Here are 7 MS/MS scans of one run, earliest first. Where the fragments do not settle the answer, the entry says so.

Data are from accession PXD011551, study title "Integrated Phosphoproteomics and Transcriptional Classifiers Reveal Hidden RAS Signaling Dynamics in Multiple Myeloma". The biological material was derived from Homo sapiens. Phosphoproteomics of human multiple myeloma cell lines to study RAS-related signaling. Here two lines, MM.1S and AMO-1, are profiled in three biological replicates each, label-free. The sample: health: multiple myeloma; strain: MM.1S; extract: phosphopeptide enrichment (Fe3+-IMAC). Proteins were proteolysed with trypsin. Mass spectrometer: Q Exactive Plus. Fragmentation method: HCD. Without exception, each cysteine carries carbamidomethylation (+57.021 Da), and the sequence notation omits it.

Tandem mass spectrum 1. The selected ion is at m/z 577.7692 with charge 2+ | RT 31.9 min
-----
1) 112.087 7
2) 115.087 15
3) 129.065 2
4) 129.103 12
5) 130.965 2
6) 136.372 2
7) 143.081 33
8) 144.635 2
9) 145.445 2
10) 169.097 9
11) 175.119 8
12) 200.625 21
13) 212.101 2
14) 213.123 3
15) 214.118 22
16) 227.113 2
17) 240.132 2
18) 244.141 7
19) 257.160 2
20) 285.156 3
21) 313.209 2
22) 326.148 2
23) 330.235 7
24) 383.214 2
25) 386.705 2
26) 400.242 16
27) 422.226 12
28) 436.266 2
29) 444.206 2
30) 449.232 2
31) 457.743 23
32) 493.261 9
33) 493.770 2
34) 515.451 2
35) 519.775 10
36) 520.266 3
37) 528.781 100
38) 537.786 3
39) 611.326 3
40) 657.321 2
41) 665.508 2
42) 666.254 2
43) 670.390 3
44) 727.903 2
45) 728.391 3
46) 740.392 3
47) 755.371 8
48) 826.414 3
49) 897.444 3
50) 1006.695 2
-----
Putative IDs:
  AAAAGSLDRS[+79.9663]R, 99%
PTMs: phosphorylation on S10 | Chemical formula: C42H76N17O19P | Mass error: -0.2 ppm | Intensity explained: 66% | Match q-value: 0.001 | Taxon: Homo sapiens
Peak labels:
y1 175.119
b2 143.081
b3 214.118
b4 285.156
b8 657.321
y2-H3PO4 244.141
y3-H3PO4 400.242
y7-H3PO4²⁺ 386.705
y8-H3PO4²⁺ 422.226
y9-H3PO4²⁺ 457.743
y10-H3PO4²⁺ 493.261
a2 115.087
a4 257.160
parent-H3PO4²⁺ 528.781
internal-AG 129.065
imm R-NH3 112.087

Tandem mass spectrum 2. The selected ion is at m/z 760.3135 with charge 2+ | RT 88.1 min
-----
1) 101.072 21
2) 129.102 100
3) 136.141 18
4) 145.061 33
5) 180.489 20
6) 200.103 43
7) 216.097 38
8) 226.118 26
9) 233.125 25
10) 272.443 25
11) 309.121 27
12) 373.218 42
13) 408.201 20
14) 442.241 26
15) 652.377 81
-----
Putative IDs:
  SGAQAS[+79.9663]STPLS[+79.9663]PTR, 65%
  SGAQASS[+79.9663]TPLS[+79.9663]PTR, 15%
  SGAQASST[+79.9663]PLS[+79.9663]PTR, 10%
Too few site-determining ions to place the modification firmly.
Taxon: Homo sapiens
Peak labels, assuming the first:
y3 373.218
b2 145.061
b3 216.097
y4-H3PO4 442.241
y6-H3PO4 652.377
internal-AQ 200.103
imm Q 101.072

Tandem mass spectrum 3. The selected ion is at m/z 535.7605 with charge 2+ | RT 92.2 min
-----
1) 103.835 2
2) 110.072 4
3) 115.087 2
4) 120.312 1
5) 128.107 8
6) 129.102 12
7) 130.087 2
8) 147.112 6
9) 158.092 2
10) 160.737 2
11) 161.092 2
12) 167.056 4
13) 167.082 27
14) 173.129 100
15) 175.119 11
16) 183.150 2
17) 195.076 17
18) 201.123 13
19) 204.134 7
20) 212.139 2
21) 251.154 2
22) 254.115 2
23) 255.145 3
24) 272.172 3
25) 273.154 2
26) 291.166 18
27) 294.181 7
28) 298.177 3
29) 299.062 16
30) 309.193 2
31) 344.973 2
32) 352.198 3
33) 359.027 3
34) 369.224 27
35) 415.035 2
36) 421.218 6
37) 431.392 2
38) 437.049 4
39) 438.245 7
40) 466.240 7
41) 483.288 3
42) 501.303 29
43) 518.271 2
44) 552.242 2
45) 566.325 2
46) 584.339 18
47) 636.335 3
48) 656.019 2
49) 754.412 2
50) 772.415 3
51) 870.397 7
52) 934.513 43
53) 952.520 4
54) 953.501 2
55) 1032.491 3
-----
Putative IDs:
  SITST[+79.9663]PLSGK, 75%
  SIT[+79.9663]STPLSGK, 10%
  SITS[+79.9663]TPLSGK, 10%
Too few site-determining ions to place the modification firmly.
Taxon: Homo sapiens
Peak labels, assuming the first:
y1 147.112
y2 204.134
y3 291.166
y5 501.303
y5²⁺ 251.154
y8 870.397
b2 201.123
y1-H2O 129.102
y1-NH3 130.087
y3-H2O 273.154
y5-H2O 483.288
y6-H3PO4 584.339
y8-H3PO4 772.415
a2 173.129
internal-PLS 298.177

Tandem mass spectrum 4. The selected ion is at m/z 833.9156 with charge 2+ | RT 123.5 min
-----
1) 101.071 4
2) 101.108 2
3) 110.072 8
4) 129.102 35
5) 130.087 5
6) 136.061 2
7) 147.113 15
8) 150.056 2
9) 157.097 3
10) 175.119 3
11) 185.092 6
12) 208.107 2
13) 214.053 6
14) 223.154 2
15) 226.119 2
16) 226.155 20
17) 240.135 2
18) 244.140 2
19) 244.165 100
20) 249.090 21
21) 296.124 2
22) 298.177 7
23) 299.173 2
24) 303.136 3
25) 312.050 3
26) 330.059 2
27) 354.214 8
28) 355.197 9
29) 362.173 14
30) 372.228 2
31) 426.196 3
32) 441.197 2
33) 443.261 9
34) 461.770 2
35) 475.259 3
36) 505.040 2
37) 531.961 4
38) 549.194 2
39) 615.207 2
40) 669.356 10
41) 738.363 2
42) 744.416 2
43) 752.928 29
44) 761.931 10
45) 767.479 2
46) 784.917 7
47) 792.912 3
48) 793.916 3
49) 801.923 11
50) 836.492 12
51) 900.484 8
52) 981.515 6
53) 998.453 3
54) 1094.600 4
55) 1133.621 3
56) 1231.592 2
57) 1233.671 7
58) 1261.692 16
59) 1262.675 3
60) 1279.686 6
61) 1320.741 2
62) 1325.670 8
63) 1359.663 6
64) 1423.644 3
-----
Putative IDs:
  TM[+15.9949]LLLSRS[+79.9663]PEAQPK, 80%
  TM[+15.9949]LLLS[+79.9663]RSPEAQPK, 15%
Too few site-determining ions to place the modification firmly.
Taxon: Homo sapiens
Peak labels, assuming the first:
y1 147.113
y2 244.165
y3 372.228
y4 443.261
y6 669.356
b2 249.090
b3 362.173
b4 475.259
y1-H2O 129.102
y1-NH3 130.087
y2-H2O 226.155
y3-H2O 354.214
y3-NH3 355.197
y9-H3PO4 981.515
y10-H3PO4 1094.600
b2-CH4SO 185.092
b3-CH4SO 298.177
b7-CH4SO 767.479
b12-CH4SO 1359.663
internal-QP 226.119
internal-SR 244.140
internal-PEAQ 426.196
imm Q 101.071
imm K 101.108

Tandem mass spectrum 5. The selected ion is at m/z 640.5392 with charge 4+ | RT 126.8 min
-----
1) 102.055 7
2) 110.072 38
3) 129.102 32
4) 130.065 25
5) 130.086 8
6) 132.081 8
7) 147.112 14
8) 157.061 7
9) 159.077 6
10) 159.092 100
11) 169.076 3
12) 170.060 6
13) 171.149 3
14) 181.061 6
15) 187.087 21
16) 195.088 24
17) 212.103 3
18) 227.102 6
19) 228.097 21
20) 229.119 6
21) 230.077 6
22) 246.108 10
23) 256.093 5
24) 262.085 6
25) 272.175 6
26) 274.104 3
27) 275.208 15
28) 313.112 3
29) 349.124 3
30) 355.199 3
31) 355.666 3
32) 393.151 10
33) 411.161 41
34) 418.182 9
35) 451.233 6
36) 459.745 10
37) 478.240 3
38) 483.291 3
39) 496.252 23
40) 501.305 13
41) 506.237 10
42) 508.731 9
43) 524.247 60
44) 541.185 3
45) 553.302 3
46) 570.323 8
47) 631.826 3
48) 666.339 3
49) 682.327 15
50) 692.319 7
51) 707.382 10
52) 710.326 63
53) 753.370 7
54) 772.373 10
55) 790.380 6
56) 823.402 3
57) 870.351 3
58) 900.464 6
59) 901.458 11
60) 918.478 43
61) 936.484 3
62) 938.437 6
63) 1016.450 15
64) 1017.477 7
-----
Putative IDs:
  HGTDLWIDNM[+15.9949]SSAVPNHS[+79.9663]PEKK, 99%
PTMs: oxidation on M10 and phosphorylation on S18 | Chemical formula: C106H164N31O39PS | Mass error: +0.6 ppm | Intensity explained: 79% | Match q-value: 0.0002 | Taxon: Homo sapiens
Peak labels:
y1 147.112
y2 275.208
y4 501.305
y8 1016.450
y8²⁺ 508.731
b2 195.088
b4 411.161
b5 524.247
b6 710.326
b6²⁺ 355.666
b7 823.402
b8 938.437
y1-H2O 129.102
y1-NH3 130.086
y4-H2O 483.291
y5-H3PO4 570.323
y6-H3PO4 707.382
y8-H3PO4 918.478
y8-H3PO4²⁺ 459.745
y12-H3PO4²⁺ 631.826
b4-H2O 393.151
b5-H2O 506.237
b6-H2O 692.319
a5 496.252
a6 682.327
internal-GT 159.077
internal-PN 212.103
internal-PE 227.102
internal-SSA-H2O 228.097
internal-DL 229.119
internal-DN 230.077
internal-SSA 246.108
internal-GTD-H2O 256.093
internal-NM[+15.9949] 262.085
internal-GTD 274.104
internal-PEK 355.199
imm E 102.055
imm H 110.072
imm W 159.092

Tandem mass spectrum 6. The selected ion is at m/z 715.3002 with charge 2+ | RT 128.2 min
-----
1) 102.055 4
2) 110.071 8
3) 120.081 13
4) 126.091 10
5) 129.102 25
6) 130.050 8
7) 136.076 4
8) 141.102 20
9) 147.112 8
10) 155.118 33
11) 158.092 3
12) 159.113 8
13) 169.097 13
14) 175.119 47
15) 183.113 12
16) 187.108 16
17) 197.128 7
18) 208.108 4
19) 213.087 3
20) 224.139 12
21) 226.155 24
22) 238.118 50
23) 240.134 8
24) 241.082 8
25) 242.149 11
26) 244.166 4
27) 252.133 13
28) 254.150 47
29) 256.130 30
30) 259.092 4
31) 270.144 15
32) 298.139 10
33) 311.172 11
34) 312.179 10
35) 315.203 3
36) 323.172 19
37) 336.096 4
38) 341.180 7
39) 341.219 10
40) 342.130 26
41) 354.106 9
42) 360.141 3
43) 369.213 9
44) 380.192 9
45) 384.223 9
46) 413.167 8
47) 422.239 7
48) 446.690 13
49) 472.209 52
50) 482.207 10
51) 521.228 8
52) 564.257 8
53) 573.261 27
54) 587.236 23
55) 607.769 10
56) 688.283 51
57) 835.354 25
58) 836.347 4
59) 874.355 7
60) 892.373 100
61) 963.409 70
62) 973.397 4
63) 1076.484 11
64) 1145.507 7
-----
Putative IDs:
  VSS[+79.9663]LAGFTDCHR, 99%
PTMs: phosphorylation on S3 | Chemical formula: C56H89N18O22PS | Mass error: +0.1 ppm | Intensity explained: 53% | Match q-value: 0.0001 | Taxon: Homo sapiens
Peak labels:
y1 175.119
y2 312.179
y3 472.209
y4 587.236
y5 688.283
y6 835.354
y7 892.373
y7²⁺ 446.690
y8 963.409
y8²⁺ 482.207
b2 187.108
b3 354.106
y1-NH3 158.092
y7-H2O 874.355
y10-H3PO4 1145.507
y10-H3PO4²⁺ 573.261
b2-H2O 169.097
b3-H3PO4 256.130
b3-H2O 336.096
b4-H3PO4 369.213
a2 159.113
internal-LAG 242.149
imm H 110.071
imm F 120.081

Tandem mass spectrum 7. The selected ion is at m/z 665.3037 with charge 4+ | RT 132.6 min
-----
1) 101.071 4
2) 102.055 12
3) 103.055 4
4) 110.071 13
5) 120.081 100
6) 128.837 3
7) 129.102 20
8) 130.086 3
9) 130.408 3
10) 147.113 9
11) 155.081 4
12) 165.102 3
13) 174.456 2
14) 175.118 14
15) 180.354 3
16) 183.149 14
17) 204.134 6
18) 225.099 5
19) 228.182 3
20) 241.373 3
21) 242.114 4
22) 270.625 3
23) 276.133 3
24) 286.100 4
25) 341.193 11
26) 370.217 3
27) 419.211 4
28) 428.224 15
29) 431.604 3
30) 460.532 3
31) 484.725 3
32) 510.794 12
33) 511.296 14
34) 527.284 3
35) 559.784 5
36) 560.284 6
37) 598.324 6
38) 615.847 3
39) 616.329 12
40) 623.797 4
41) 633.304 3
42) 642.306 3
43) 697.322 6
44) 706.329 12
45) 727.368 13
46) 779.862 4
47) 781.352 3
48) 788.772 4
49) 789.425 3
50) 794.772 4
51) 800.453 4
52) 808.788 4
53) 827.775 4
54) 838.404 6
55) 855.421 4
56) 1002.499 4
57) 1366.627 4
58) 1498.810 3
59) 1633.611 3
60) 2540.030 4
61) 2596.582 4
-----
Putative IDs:
  RVNSNGKES[+79.9663]PGSSEFFQEAVSHGK, 55%
  RVNSNGKESPGSS[+79.9663]EFFQEAVSHGK, 10%
  RVNSNGKESPGS[+79.9663]SEFFQEAVSHGK, 10%
  RVNS[+79.9663]NGKESPGSSEFFQEAVSHGK, 10%
Too few site-determining ions to place the modification firmly.
Taxon: Homo sapiens
Peak labels, assuming the first:
y1 147.113
y2 204.134
y3 341.193
y4 428.224
y5 527.284
y6 598.324
y7 727.368
y8 855.421
y9 1002.499
b3 370.217
y1-H2O 129.102
y1-NH3 130.086
y8-NH3 838.404
y8-H2O²⁺ 419.211
b2-NH3²⁺ 120.081
b14-H3PO4²⁺ 706.329
b15-H3PO4²⁺ 779.862
a2 228.182
internal-PG 155.081
internal-SH 225.099
internal-PGS 242.114
internal-FQ 276.133
imm Q 101.071
imm E 102.055
imm H 110.071